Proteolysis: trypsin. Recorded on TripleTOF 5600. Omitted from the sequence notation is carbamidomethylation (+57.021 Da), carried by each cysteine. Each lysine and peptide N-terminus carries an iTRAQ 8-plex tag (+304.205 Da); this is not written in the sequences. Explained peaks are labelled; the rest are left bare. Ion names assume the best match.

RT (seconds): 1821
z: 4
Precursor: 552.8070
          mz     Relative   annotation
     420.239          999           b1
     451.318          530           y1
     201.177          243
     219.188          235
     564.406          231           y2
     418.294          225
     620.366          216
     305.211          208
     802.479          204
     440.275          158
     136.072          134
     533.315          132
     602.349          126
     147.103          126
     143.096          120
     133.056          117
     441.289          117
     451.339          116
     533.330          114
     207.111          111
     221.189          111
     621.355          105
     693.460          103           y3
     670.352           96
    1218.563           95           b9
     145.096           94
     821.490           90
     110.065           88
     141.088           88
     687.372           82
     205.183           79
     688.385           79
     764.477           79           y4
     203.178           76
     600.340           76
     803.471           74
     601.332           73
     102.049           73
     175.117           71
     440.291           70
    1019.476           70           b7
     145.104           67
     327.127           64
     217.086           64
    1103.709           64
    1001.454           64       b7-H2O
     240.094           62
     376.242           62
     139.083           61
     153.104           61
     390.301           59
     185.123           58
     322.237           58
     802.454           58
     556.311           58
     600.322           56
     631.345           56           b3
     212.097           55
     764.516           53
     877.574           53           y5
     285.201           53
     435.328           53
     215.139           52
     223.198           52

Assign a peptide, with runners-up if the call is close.
DPNDGSEQALLAELK 99%

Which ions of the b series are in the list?
b1, b3, b7 and b9.